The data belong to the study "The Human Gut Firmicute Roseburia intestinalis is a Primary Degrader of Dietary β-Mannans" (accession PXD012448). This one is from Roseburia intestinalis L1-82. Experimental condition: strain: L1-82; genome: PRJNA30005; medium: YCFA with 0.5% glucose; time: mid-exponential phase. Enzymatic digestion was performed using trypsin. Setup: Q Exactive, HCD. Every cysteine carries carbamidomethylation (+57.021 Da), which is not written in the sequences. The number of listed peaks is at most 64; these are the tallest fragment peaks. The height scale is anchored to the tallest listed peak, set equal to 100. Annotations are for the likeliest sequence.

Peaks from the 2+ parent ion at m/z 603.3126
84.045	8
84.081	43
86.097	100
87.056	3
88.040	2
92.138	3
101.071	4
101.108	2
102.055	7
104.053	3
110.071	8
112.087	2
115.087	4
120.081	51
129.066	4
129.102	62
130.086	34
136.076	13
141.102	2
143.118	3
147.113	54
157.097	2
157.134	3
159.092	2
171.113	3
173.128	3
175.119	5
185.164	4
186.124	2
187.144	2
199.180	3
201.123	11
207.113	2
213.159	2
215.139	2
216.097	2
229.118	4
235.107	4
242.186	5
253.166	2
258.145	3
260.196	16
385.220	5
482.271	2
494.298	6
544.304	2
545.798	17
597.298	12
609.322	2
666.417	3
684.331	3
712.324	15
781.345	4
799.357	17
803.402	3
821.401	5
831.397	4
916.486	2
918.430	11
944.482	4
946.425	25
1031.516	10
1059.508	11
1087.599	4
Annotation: y1+ at 147.11; y2+ at 260.20; y4+ at 494.30; y5+ at 609.32; y7+ at 821.40; y9++ at 545.80; b2+ at 229.12; b3+ at 385.22; b4+ at 482.27; b5+ at 597.30; b6+ at 712.32; b7+ at 799.36; b8+ at 946.43; b9+ at 1059.51; y1-H2O+ at 129.10; y1-NH3+ at 130.09; y2-H2O+ at 242.19; b7-H2O+ at 781.35; a1+ at 88.04; a2+ at 201.12; a6+ at 684.33; a8+ at 918.43; a9+ at 1031.52; SF-CO internal at 207.11; SF internal at 235.11; immonium K-NH3 at 84.08; immonium L/I at 86.10; immonium K at 101.11; immonium R-NH3 at 112.09; immonium F at 120.08
Best hit: DLRPDDSFLK
Confidence in the match: 99%
Modified residues: none
Error: +1.5 ppm
Matched intensity: 81%
Bonds covered: 9 of 9
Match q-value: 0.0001
From protein: HPr kinase/phosphorylase (hprK, C7G5E5)
Protein positions: 92-101
Species: Roseburia intestinalis
Observed mass: 1204.611 Da
Order not shown by the fragments: none